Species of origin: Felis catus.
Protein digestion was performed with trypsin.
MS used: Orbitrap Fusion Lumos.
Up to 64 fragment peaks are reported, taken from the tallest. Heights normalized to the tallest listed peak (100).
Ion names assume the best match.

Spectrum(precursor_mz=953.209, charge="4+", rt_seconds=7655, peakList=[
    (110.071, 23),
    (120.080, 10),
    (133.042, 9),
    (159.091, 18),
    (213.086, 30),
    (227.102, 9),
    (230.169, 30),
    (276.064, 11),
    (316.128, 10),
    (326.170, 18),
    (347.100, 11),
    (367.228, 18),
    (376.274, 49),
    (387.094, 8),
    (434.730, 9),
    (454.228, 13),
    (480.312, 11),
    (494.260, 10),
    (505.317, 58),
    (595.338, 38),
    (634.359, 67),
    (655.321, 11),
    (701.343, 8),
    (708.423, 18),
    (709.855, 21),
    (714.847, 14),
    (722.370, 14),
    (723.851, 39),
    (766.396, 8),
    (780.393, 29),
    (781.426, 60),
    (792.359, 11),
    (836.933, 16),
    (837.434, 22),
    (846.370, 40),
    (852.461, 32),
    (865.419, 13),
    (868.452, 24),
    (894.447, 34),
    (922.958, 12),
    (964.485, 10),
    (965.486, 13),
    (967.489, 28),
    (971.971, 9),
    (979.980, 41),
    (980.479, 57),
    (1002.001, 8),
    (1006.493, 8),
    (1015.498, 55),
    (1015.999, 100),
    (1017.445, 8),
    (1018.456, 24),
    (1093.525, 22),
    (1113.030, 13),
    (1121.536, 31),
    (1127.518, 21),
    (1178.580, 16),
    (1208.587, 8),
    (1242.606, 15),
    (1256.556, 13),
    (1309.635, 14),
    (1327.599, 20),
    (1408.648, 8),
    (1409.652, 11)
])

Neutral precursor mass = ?
From (m/z − 1.00728) × 4 we get 3808.807 Da.

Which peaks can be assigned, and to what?
m/z 376.274: y1 +K[TMT6plex]
m/z 505.317: y2 +E
m/z 634.359: y3 +E
m/z 781.426: y4 +F
m/z 852.461: y5 +A
m/z 967.489: y6 +D
m/z 1127.518: y7 +C[Carbamidomethyl]
m/z 1256.556: y8 +E
m/z 1327.599: y9 +A
m/z 367.228: b1 +[TMT6plex]-H
m/z 480.312: b2 +I
m/z 595.338: b3 +D
m/z 708.423: b4 +I
m/z 868.452: b5 +C[Carbamidomethyl]
m/z 434.730: b5++
m/z 1208.587: b8 +PEN
m/z 1309.635: b9 +T
m/z 655.321: b9++
m/z 723.851: b10++ +H
m/z 780.393: b11++ +I
m/z 836.933: b12++ +L
m/z 894.447: b13++ +D
m/z 922.958: b14++ +G
m/z 979.980: b15++ +N
m/z 1015.498: b16++ +A
m/z 1121.536: b18++ +PD
m/z 714.847: b10-H2O++
m/z 1006.493: b16-H2O++
m/z 1113.030: b18-NH3++
m/z 213.086: internal-PD
m/z 227.102: internal-PE
m/z 276.064: internal-C[Carbamidomethyl]D
m/z 326.170: internal-PDL
m/z 347.100: internal-C[Carbamidomethyl]DA
m/z 454.228: internal-PDLQ
m/z 110.071: H immonium
m/z 120.080: F immonium
m/z 133.042: C(cam) immonium
m/z 230.169: whole tag
m/z 837.434: b12++ 13C
m/z 980.479: b15++ 13C
m/z 1015.999: b16++ 13C

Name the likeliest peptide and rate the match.
[TMT6plex]-HIDIC[Carbamidomethyl]PENTHILDGNAPDLQAEC[Carbamidomethyl]DAFEEK[TMT6plex] - 0.99

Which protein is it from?
Glucosamine-6-phosphate isomerase (GNPDA1, A0ABI8AIC2), residues 117 to 145.

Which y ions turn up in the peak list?
y1, y2, y3, y4, y5, y6, y7, y8 and y9.

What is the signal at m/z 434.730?
m/z 434.730 represents b5++, namely the first 5 residues (HIDIC), charge 2+.